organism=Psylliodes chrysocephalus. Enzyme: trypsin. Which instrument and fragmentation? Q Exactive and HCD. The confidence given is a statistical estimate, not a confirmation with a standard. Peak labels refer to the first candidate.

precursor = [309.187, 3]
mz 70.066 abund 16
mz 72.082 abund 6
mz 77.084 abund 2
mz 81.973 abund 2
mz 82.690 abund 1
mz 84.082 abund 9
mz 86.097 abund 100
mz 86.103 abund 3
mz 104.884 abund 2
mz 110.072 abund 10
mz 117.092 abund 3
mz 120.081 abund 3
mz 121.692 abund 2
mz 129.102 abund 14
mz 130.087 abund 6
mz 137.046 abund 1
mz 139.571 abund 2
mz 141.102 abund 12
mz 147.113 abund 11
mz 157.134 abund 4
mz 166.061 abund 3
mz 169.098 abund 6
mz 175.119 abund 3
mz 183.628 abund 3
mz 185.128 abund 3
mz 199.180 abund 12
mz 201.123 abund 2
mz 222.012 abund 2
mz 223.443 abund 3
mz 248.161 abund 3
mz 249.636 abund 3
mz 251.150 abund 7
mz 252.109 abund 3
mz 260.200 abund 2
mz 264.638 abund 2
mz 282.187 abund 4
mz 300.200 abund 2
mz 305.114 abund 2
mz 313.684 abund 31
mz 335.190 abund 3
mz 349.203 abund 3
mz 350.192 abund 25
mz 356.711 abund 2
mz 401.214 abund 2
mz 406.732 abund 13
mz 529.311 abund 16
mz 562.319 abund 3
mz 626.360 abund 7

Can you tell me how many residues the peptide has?
Peptide length = 8 residues.

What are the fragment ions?
147.11 [y_1 +K] | 248.16 [y_2 +T] | 335.19 [y_3 +S] | 562.32 [y_5 +NL] | 350.19 [y_6^2 +H] | 406.73 [y_7^2 +I] | 129.10 [y_1-H2O] | 130.09 [y_1-NH3] | 199.18 [a_2] | 201.12 [internal LS] | 251.15 [internal IH] | 252.11 [internal HN] | 84.08 [imm. K-NH3] | 86.10 [imm. L/I] | 110.07 [imm. H]

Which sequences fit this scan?
LIHNLSTK
Estimated confidence: confident

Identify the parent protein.
PROP1-like PPR domain-containing protein (PSYICH_LOCUS3063, A0A9P0CKM2), residues 663 to 670.